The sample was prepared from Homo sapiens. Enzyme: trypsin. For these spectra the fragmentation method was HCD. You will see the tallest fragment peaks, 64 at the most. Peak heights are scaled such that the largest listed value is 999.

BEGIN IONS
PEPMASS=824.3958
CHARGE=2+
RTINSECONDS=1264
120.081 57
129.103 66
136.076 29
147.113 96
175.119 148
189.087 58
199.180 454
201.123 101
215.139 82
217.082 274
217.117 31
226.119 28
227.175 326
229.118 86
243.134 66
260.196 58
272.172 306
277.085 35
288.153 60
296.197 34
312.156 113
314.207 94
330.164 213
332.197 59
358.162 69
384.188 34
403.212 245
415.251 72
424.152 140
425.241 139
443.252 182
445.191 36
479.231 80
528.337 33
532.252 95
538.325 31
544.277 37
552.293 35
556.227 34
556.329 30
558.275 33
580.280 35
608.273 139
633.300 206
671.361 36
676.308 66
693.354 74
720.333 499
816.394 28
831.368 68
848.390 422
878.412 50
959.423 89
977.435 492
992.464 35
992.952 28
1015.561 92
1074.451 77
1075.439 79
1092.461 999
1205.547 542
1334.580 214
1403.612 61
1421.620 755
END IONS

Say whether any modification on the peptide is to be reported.
Yes (deamidation on Q7).

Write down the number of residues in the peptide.
14 residues long.

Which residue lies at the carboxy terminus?
The residue is arginine (R).

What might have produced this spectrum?
LLSELDQ(deam)QSTEMPR
Confidence: 99%

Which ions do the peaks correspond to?
1092.461	y9
1421.620	y12
1205.547	y10
720.333	y6
977.435	y8
199.180	a2
848.390	y7
227.175	b2
272.172	y2
217.082	internal SE
403.212	y3
1334.580	y11
330.164	internal LSE
633.300	y5
443.252	b4
175.119	y1
425.241	b4-H2O
312.156	internal LSE-H2O
201.123	internal LS
532.252	y4
314.207	b3
959.423	y8-H2O
229.118	internal LD
215.139	internal EL-CO
1075.439	y9-NH3
1074.451	y9-H2O
415.251	a4
358.162	internal ELD
831.368	y7-NH3
243.134	internal EL
1403.612	y12-H2O
189.087	internal ST
671.361	b6
445.191	internal SELD
296.197	b3-H2O
528.337	a5
538.325	b5-H2O
556.329	b5